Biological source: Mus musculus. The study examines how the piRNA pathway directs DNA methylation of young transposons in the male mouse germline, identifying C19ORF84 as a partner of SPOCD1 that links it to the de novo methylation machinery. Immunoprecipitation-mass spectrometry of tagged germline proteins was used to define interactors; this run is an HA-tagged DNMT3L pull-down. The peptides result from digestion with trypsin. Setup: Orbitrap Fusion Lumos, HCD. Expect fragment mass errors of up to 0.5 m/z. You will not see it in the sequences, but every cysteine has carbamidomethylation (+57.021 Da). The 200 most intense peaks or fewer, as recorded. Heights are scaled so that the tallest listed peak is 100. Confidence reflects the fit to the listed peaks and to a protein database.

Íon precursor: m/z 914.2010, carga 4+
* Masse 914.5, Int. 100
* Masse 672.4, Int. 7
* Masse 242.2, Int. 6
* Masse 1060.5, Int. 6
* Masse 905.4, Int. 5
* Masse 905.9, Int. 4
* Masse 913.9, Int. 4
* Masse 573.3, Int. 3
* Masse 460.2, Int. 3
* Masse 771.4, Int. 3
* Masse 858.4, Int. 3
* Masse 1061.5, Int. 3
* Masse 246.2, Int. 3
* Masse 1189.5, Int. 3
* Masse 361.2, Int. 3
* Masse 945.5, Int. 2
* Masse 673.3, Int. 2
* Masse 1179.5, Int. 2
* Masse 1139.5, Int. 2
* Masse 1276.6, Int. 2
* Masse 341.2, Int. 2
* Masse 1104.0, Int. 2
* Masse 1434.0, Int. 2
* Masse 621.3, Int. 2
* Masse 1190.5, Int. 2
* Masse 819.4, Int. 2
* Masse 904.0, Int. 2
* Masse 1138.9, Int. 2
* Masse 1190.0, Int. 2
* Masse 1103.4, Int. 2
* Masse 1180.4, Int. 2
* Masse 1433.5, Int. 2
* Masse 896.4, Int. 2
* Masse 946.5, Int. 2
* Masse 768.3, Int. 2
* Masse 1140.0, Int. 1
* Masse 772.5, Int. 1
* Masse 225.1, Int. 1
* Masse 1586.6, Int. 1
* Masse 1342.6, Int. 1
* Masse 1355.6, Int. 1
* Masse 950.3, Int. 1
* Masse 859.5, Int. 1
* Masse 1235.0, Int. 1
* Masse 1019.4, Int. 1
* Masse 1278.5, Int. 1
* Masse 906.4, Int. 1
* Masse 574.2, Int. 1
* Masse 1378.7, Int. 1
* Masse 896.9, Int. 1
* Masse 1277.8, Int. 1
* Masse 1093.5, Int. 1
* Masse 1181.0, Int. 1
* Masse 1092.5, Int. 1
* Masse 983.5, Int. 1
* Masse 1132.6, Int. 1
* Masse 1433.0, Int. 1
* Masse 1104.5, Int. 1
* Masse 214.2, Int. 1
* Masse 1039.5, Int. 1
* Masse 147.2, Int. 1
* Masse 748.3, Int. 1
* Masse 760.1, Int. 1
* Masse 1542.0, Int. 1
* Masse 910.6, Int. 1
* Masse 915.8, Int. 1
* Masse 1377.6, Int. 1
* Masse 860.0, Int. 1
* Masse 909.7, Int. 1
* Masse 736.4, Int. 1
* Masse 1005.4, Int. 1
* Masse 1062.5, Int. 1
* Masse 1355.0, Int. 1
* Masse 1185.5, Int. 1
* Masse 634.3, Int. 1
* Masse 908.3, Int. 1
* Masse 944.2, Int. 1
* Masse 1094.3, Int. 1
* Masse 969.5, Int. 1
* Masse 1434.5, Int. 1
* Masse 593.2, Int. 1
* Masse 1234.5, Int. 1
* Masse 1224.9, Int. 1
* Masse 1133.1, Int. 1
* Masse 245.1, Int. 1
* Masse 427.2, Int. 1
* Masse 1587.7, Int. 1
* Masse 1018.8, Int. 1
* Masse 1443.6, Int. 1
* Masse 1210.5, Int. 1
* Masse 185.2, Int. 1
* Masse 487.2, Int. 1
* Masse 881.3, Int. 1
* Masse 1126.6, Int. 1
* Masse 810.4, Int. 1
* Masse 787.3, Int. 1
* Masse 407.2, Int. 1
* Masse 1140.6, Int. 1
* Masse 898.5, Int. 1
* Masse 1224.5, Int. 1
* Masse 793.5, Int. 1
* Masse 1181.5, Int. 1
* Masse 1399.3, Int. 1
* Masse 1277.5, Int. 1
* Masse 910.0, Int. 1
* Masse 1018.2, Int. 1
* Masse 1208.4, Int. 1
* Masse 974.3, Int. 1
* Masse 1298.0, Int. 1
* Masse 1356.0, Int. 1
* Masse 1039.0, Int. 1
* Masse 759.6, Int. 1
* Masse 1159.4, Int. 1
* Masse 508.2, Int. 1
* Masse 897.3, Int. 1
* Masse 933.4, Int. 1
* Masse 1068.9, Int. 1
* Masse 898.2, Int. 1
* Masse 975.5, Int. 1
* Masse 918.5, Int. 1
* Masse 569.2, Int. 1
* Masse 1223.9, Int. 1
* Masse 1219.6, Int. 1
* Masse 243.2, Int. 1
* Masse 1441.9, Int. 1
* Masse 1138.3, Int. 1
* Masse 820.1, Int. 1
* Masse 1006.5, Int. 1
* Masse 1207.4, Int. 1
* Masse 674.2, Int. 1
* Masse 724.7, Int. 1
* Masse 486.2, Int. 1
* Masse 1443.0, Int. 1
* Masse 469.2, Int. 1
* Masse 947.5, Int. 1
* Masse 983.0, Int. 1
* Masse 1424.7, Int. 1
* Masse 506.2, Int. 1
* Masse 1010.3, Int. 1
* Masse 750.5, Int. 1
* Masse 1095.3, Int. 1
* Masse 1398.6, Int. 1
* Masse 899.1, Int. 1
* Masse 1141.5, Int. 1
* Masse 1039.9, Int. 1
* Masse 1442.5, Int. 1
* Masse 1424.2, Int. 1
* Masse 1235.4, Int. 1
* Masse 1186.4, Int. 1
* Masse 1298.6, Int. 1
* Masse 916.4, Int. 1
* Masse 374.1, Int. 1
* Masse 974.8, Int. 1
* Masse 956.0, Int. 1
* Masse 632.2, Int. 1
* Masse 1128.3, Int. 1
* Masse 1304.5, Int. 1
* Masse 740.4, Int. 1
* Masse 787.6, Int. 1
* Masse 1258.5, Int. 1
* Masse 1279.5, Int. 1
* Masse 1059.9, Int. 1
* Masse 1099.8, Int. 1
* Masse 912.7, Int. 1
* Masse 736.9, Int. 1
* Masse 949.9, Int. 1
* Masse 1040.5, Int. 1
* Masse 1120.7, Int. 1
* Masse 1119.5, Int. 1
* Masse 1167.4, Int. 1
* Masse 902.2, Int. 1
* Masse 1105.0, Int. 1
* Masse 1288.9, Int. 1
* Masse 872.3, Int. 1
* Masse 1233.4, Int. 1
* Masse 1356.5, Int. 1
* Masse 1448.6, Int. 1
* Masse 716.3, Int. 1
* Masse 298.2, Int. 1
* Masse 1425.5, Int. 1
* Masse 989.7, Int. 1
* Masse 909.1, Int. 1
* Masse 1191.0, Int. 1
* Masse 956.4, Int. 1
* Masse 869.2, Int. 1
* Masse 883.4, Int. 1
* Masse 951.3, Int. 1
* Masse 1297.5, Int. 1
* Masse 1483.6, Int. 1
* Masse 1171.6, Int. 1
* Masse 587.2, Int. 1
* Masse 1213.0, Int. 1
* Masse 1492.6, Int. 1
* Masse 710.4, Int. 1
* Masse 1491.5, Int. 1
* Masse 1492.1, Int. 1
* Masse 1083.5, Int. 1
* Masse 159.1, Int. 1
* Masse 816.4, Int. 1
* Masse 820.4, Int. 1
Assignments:
147.2  y1
159.1  Imm-W
225.1  b2-17
242.2  b2
246.2  y2
341.2  b3
361.2  y3
460.2  y4
569.2  b5
573.3  y5
574.2  y5 iso1
672.4  y6
673.3  y6 iso1
771.4  y7
772.5  y7 iso1
858.4  y8
859.5  y8 iso1
905.9  y24(3+)
945.5  y9
946.5  y9 iso1
1039.0  b17(2+)
1060.5  y10
1061.5  y10 iso1
1139.5  b19(2+)
1171.6  y11-18
1276.6  y12
1277.5  y12 iso1
1297.5  b22(2+)
1355.0  b23(2+)
1377.6  y13
1398.6  b24(2+)
1491.5  b26(2+)
Best match: LQVLDQELEHKDPDTWEEATSEDSSVVIVDVK
Reliability: 99%
Lower-ranked matches: none
Modifications: none
Calculated mass: 3652.7632 Da
Precursor error: +3.2 ppm
Matched intensity: 21%
Bond coverage: 17 of 31